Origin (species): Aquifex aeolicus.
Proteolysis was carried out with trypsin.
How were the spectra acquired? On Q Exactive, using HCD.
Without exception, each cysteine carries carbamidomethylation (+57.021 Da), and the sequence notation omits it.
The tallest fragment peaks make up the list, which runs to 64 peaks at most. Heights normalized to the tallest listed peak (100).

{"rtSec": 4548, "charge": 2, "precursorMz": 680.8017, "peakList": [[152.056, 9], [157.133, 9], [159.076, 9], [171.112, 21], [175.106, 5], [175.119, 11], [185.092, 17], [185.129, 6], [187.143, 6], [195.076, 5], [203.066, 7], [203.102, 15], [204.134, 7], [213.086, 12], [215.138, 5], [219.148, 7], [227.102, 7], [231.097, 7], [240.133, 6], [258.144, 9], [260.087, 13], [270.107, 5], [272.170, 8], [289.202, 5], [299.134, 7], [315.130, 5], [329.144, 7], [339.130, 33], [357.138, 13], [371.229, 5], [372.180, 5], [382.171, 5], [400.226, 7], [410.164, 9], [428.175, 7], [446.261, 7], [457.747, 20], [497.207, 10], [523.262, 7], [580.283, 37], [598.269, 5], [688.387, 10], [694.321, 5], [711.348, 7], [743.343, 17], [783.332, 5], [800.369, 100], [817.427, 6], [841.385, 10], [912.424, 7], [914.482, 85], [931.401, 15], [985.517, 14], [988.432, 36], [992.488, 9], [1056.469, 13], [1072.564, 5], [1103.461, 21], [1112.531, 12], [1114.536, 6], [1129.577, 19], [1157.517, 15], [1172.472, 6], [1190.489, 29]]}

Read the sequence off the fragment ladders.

The uncharged mass of the precursor at m/z 680.8017 (2+) is 1359.589 Da.

y ladder, starting at 19.018 for water plus a proton, read from the C-terminus:
y1 175.119: +156.101 = R
y 523.262: +348.143 = a gap, not read here
y 580.283: +57.021 = G
y 743.343: +163.060 = Y
y 800.369: +57.026 = G
y 931.401: +131.032 = M
y 988.432: +57.031 = G
y 1103.461: +115.029 = D
y 1190.489: +87.028 = S
What remains between the final y ion and the whole peptide (MH+)? 170.11 = possibly A + V, or G + L/I

The b-ion series, read from the N-terminus, with a start of 1.007 (one proton):
b2 171.112: +170.105 = possibly A + V, or G + L/I
b3 258.144: +87.032 = S

Partial sequence: (170.105 Da)SDGMGYG(348.143 Da)R.

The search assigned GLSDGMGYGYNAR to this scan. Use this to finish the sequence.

170.105 Da is GL, whose residues add up to 170.106.
348.143 Da is YNA, whose residues add up to 348.143.
Its calculated mass is 1359.588 Da, and the precursor gives 1359.589.

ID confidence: 0.99
Explained peaks: {"175.12": "y1", "523.26": "y4", "580.28": "y5", "743.34": "y6", "372.18": "y6++", "800.37": "y7", "931.40": "y8", "988.43": "y9", "1103.46": "y10", "1190.49": "y11", "171.11": "b2", "258.14": "b3", "783.33": "y7-NH3", "1172.47": "y11-H2O", "240.13": "b3-H2O", "260.09": "SDG internal"}